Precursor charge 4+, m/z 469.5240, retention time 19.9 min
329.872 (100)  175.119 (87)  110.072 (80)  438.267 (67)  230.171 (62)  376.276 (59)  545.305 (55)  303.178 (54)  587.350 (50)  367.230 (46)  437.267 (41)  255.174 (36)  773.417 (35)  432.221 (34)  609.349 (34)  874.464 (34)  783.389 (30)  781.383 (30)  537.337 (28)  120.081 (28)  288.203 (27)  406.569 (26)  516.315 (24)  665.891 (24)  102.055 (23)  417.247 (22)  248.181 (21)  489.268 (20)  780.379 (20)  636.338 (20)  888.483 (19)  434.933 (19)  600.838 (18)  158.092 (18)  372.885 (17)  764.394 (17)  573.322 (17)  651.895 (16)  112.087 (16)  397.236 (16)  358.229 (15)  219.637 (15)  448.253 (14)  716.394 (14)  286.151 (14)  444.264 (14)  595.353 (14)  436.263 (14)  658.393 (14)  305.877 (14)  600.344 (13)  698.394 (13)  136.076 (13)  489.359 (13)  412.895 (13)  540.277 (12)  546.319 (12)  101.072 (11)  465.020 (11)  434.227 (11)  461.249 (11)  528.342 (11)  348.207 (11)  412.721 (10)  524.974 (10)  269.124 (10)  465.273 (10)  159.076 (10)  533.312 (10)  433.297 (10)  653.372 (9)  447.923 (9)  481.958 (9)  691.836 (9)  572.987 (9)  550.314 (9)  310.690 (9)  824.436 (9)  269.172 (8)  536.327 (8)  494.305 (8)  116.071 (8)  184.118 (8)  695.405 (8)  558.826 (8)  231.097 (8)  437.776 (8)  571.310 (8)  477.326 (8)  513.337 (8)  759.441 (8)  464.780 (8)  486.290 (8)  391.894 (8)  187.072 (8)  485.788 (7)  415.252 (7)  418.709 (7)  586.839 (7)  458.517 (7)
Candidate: (+229.16)-K(+229.16)REDETILEQR
How sure: high
Alternatives: none in contention
PTMs: a TMT 6/10/11-plex tag on the N-terminus and a TMT 6/10/11-plex tag on K1
Monoisotopic mass: 1874.0627 Da
Mass error: +2.2 ppm
Intensity explained: 37%
Bonds covered: 7 of 10
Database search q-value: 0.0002
Protein match: Zinc finger MYM-type containing 3 (Zmym3, A0A8I6A895)
Location: 1277-1287
Organism: Rattus norvegicus
Residues whose order the peaks leave open: K1-D4
Assigned peaks:
ion	m/z
y1 +R	175.119
y2 +Q	303.178
y3 +E	432.221
y4 +L	545.305
y5 +I	658.393
y6 +T	759.441
y7 +E	888.483
b4^2	494.305
b4^3	329.872
b5^2 +E	558.826
b5^3	372.885
b6^2 +T	609.349
b6^3	406.569
b7^2 +I	665.891
b7^3	444.264
b8^3 +L	481.958
b9^3 +E	524.974
y1-NH3	158.092
y2-NH3	286.151
b4-NH3^2	485.788
b5-NH3^2	550.314
b6-H2O^2	600.344
b6-NH3^2	600.838
precursor-H2O^4	465.020
immonium Q	101.072
immonium E	102.055
immonium R-NH3	112.087
tag ion	230.171
precursor-H2O^4 isotope	465.273
b4-NH3^2 isotope	486.290

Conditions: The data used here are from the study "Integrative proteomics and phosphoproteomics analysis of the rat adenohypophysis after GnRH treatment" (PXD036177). The sample was prepared from Rattus norvegicus. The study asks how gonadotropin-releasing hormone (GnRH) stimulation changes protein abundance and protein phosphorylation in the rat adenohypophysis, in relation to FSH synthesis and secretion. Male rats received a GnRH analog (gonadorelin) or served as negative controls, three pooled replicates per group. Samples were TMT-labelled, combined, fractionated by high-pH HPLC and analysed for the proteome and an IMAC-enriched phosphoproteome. Conditions of this sample: material: adenohypophysis; multiplexed conditions: negative control and GnRH (gonadorelin) treated. The proteins underwent trypsin digestion. Mass spectrometer: Q Exactive HF. Fragmentation method: HCD.